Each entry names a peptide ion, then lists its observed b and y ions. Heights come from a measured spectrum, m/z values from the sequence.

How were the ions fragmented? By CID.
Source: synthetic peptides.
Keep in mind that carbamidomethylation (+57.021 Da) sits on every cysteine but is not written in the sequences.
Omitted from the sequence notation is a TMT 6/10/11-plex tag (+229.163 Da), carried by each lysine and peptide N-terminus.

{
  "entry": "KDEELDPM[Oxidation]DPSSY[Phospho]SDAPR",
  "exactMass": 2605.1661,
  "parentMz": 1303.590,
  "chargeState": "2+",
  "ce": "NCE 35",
  "MZ": [1904.726, 1547.766, 1533.556, 1418.529, 1321.477, 1285.704, 1188.651, 1174.441, 1074.976, 1073.624, 1059.414, 1031.460, 962.362, 960.540, 875.329, 831.498, 702.455, 587.428],
  "i": [1, 51, 1, 48, 6, 6, 100, 2, 2, 4, 71, 1, 5, 4, 1, 2, 11, 1],
  "ann": ["y16", "b9", "y13", "y12", "y11", "b7", "b6", "y10", "b14^2+", "b5", "y9", "b13^2+", "y8", "b4", "y7", "b3", "b2", "b1"]
}

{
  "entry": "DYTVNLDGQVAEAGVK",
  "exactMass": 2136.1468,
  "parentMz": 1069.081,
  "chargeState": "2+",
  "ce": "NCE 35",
  "MZ": [1792.964, 1761.886, 1662.817, 1629.901, 1605.796, 1534.759, 1528.853, 1429.785, 1405.716, 1334.679, 1315.742, 1235.611, 1202.658, 1107.552, 1087.631, 1050.531, 1030.609, 935.504, 902.551, 896.986, 822.419, 803.482, 732.445, 715.396, 708.377, 658.375, 609.308, 603.403, 601.833, 532.366, 508.260, 475.344, 376.276, 345.197],
  "i": [4, 7, 2, 4, 4, 9, 5, 16, 5, 8, 10, 7, 47, 4, 100, 90, 5, 38, 8, 1, 35, 15, 9, 1, 18, 1, 15, 18, 2, 14, 8, 4, 15, 8],
  "ann": ["y15", "b15", "b14", "y14", "b13", "b12", "y13", "y12", "b11", "b10", "y11", "b9", "y10", "b8", "y9", "b7", "y8", "b6", "y7", "y15^2+", "b5", "y6", "y5", "y12^2+", "b4", "y11^2+", "b3", "y4", "y10^2+", "y3", "b2", "y2", "y1", "b1"]
}

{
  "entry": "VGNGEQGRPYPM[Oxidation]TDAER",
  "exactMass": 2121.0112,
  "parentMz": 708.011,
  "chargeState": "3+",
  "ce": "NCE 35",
  "MZ": [1095.478, 974.457, 874.417, 644.336, 514.278, 375.199],
  "i": [25, 75, 100, 25, 75, 100],
  "ann": ["y9", "b16^2+", "b14^2+", "b10^2+", "b8^2+", "y3"]
}

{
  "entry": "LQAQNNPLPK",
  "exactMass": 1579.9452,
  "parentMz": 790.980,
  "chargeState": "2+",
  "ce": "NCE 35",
  "MZ": [1238.705, 1205.684, 1110.647, 1108.631, 1039.610, 995.547, 911.551, 898.494, 797.508, 784.451, 683.465, 670.409, 586.413, 542.350, 473.328, 471.313, 376.276, 343.254],
  "i": [7, 1, 8, 62, 5, 6, 7, 42, 3, 8, 36, 10, 3, 7, 100, 10, 6, 7],
  "ann": ["y9", "b9", "y8", "b8", "y7", "b7", "y6", "b6", "y5", "b5", "y4", "b4", "y3", "b3", "y2", "b2", "y1", "b1"]
}

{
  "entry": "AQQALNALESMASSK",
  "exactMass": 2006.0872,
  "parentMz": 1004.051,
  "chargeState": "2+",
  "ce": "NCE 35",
  "MZ": [1706.894, 1631.826, 1578.836, 1544.794, 1457.762, 1450.777, 1386.725, 1379.740, 1266.656, 1255.684, 1168.652, 1152.613, 1081.576, 1039.610, 968.492, 926.526, 855.489, 853.951, 839.449, 752.417, 741.446, 690.374, 633.832, 628.362, 621.377, 557.324, 550.340, 541.292, 463.308, 429.266, 376.276, 301.207],
  "i": [7, 7, 13, 10, 23, 31, 10, 34, 59, 19, 54, 47, 49, 39, 60, 73, 67, 3, 100, 24, 59, 1, 1, 59, 31, 54, 39, 1, 24, 23, 93, 9],
  "ann": ["y14", "b14", "y13", "b13", "b12", "y12", "b11", "y11", "y10", "b10", "b9", "y9", "y8", "b8", "y7", "b7", "b6", "y14^2+", "y6", "y5", "b5", "y11^2+", "y10^2+", "b4", "y4", "b3", "y3", "y8^2+", "y2", "b2", "y1", "b1"]
}

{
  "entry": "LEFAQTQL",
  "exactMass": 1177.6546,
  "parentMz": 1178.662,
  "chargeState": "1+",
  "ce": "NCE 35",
  "MZ": [1047.567, 919.509, 836.415, 818.461, 707.372, 690.402, 619.365, 472.297, 343.254],
  "i": [96, 66, 3, 100, 15, 54, 39, 33, 4],
  "ann": ["b7", "b6", "y7", "b5", "y6", "b4", "b3", "b2", "b1"]
}

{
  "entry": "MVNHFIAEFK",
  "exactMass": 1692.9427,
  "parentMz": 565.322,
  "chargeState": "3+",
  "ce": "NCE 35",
  "MZ": [983.576, 971.533, 858.449, 836.508, 723.424, 711.381, 659.844, 652.387, 586.310, 574.322, 523.344, 521.789, 492.292, 486.270, 460.279, 429.728, 418.758, 376.276, 356.194],
  "i": [3, 2, 4, 41, 80, 23, 16, 37, 36, 11, 41, 55, 4, 83, 1, 100, 1, 24, 49],
  "ann": ["y6", "b6", "b5", "y5", "y4", "b4", "b9^2+", "y3", "b8^2+", "b3", "y2", "b7^2+", "y6^2+", "b6^2+", "b2", "b5^2+", "y5^2+", "y1", "b4^2+"]
}

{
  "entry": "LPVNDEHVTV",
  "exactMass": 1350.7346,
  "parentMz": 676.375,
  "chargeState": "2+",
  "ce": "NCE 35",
  "MZ": [1133.615, 1034.547, 1009.495, 897.488, 768.445, 653.418, 617.835, 584.304, 567.311, 539.375, 517.777, 505.251, 455.261, 343.254],
  "i": [1, 5, 6, 22, 23, 2, 77, 7, 100, 2, 95, 3, 3, 7],
  "ann": ["b8", "b7", "y9", "b6", "b5", "b4", "b9^2+", "y5", "b8^2+", "b3", "b7^2+", "y9^2+", "y4", "b1"]
}

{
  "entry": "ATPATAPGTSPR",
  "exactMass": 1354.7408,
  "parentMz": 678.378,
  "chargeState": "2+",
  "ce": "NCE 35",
  "MZ": [1181.636, 1084.584, 1055.548, 997.552, 954.500, 896.504, 857.448, 786.410, 742.430, 685.363, 671.393, 614.326, 570.345, 528.278, 517.273, 460.251, 402.255, 359.204, 343.185, 307.666, 301.207, 272.172],
  "i": [3, 8, 28, 5, 100, 3, 5, 9, 33, 5, 6, 23, 7, 1, 1, 1, 42, 3, 1, 1, 31, 4],
  "ann": ["b11", "b10", "y11", "b9", "y10", "b8", "y9", "y8", "b6", "y7", "b5", "y6", "b4", "y11^2+", "y5", "y4", "b2", "y3", "y7^2+", "y6^2+", "b1", "y2"]
}

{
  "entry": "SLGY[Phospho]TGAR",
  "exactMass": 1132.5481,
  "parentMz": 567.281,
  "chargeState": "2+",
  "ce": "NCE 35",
  "MZ": [959.444, 888.407, 831.385, 817.360, 730.337, 704.276, 647.255, 487.308, 430.286, 409.184, 404.225, 324.131, 317.202, 303.178, 246.156, 175.119],
  "i": [100, 68, 23, 41, 29, 53, 8, 19, 35, 3, 18, 3, 40, 11, 33, 41],
  "ann": ["b7", "b6", "b5", "y7", "b4", "y6", "y5", "b3", "b2", "y7^2+", "y4", "y5^2+", "b1", "y3", "y2", "y1"]
}

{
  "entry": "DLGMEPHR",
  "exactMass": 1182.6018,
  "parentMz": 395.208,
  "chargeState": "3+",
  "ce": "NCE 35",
  "MZ": [775.386, 669.314, 646.343, 538.273, 515.303, 505.252, 458.281, 420.213, 409.231, 363.671, 345.197, 335.160, 312.178, 269.640, 205.119, 175.119, 156.593],
  "i": [16, 1, 42, 15, 61, 5, 6, 8, 100, 4, 7, 5, 10, 2, 41, 9, 2],
  "ann": ["b5", "y5", "b4", "y4", "b3", "b7^2+", "b2", "y7^2+", "y3", "y6^2+", "b1", "y5^2+", "y2", "y4^2+", "y3^2+", "y1", "y2^2+"]
}

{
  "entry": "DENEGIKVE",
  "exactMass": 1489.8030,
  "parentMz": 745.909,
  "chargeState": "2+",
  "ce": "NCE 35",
  "MZ": [1244.689, 1146.620, 1017.578, 903.535, 887.431, 774.347, 717.325, 672.382, 622.848, 604.387, 588.283, 573.814, 474.240, 345.197],
  "i": [3, 20, 23, 8, 25, 54, 39, 79, 100, 24, 10, 1, 14, 20],
  "ann": ["b7", "y8", "y7", "y6", "b6", "b5", "b4", "b8^2+", "b7^2+", "y3", "b3", "y8^2+", "b2", "b1"]
}

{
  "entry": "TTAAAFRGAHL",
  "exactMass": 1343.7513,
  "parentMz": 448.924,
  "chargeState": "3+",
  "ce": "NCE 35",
  "MZ": [771.426, 700.389, 645.377, 607.336, 574.340, 553.320, 538.806, 503.303, 474.777, 432.266, 421.735, 397.219, 386.217, 350.698, 269.161, 132.102],
  "i": [2, 3, 3, 100, 7, 1, 68, 10, 4, 2, 2, 2, 2, 1, 3, 1],
  "ann": ["y7", "y6", "b5", "b10^2+", "b4", "y5", "b9^2+", "b3", "b7^2+", "b2", "y8^2+", "y4", "y7^2+", "y6^2+", "y2", "y1"]
}

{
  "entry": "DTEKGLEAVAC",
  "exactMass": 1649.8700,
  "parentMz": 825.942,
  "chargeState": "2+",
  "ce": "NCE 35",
  "MZ": [1472.836, 1401.799, 1306.687, 1302.731, 1231.693, 1102.651, 1076.597, 989.567, 932.545, 736.922, 701.403, 651.869, 616.350, 575.287, 551.829, 495.287, 345.197],
  "i": [2, 3, 5, 3, 4, 3, 5, 1, 3, 78, 100, 80, 44, 4, 6, 2, 4],
  "ann": ["b10", "b9", "y10", "b8", "b7", "b6", "y8", "b5", "b4", "b10^2+", "b9^2+", "b8^2+", "b7^2+", "b3", "b6^2+", "b5^2+", "b1"]
}